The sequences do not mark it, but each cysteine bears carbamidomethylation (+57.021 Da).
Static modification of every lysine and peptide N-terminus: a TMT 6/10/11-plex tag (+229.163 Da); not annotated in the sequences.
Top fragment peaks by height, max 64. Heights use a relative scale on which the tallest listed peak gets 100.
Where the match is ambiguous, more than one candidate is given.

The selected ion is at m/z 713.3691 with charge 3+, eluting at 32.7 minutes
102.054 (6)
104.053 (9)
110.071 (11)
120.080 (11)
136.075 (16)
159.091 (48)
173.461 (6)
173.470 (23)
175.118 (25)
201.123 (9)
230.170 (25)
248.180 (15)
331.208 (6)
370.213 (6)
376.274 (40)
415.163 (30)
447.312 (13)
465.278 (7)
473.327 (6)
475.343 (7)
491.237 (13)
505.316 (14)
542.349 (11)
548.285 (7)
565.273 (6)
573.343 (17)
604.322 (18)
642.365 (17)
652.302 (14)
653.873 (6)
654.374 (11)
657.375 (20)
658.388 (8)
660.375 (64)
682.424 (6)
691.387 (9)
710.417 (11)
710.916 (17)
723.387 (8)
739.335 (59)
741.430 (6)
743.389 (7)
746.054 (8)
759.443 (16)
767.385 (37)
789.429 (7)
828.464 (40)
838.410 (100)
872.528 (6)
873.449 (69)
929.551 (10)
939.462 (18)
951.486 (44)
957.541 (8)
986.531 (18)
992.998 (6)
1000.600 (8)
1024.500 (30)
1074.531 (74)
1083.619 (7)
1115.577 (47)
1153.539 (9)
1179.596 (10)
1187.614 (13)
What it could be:
1) ETLSPAMDILVSSNFER: 0.99
Elemental formula: C90[13C]4H153N22[15N]O31S; Explained intensity: 46%; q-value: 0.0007; Taxon: Chaetomium thermophilum; Precursor neutral mass: 2137.085 Da; Order not fixed by the main ion series: E1-L3, P5-A6, N14-E16
Matched peaks: 102.054 -> imm. E, 104.053 -> imm. M, 120.080 -> imm. F, 175.118 -> y_1, 201.123 -> internal LS, 230.170 -> whole tag, 415.163 -> internal PAMD, 565.273 -> y_4, 573.343 -> b_3, 642.365 -> b_4-H2O, 652.302 -> y_5, 660.375 -> b_4, 739.335 -> y_6, 828.464 -> b_6, 838.410 -> y_7, 951.486 -> y_8, 1074.531 -> b_8, 1179.596 -> y_10, 1187.614 -> b_9

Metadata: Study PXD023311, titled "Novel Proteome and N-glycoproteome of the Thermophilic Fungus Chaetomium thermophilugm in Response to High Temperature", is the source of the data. Taxonomy: Thermochaetoides thermophila. The sample: strain: CGMCC 3.17990; material: mycelium; medium: CCM medium; time: 3 days growth; temperature: 30, 50 and 55 °C mixed in one TMT set; fraction: 1. Digestion protease: trypsin. The fragmentation method was HCD, and the measurements were made on Q Exactive Plus.